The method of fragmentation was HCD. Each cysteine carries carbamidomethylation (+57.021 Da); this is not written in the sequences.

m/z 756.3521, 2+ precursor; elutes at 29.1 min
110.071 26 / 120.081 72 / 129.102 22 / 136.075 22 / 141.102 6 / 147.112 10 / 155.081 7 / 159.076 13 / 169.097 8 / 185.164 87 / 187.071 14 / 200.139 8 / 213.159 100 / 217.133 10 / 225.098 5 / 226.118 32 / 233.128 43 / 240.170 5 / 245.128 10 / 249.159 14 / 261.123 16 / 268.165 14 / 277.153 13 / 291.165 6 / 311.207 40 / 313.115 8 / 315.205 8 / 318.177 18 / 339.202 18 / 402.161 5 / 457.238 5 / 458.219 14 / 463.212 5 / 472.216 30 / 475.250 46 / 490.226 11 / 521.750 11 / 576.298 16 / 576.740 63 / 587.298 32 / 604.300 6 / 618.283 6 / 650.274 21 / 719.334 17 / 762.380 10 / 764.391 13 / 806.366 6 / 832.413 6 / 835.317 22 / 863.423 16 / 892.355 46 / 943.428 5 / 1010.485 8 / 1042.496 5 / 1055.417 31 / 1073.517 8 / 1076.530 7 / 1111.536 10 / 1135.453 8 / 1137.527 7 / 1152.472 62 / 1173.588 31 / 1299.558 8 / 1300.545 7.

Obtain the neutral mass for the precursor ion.
From (m/z − 1.00728) × 2 we get 1510.690 Da.

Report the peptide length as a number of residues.
Number of residues: 14.

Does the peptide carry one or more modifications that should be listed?
Yes, it is modified: deamidation on N11.

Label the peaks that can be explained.
147.112 (y1 +K), 318.177 (y3 +GN), 490.226 (y5 +GN(+0.98)), 618.283 (y6 +Q), 892.355 (y9 +GGC), 1055.417 (y10 +Y), 1152.472 (y11 +P), 576.740 (y11++), 650.274 (y12++ +F), 213.159 (b2 +VL), 129.102 (y1-H2O), 1135.453 (y11-NH3), 185.164 (a2), 217.133 (internal FP-CO), 233.128 (internal PY-CO), 245.128 (internal FP), 261.123 (internal PY), 120.081 (immonium F), 136.075 (immonium Y)

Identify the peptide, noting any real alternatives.
VLFPYGGCQGN(+0.98)GNK 98%

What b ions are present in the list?
b2.

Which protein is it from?
Protein AMBP (AMBP, P02760), residues 313 to 326.

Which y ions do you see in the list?
y1, y3, y5, y6, y9, y10, y11 and y12.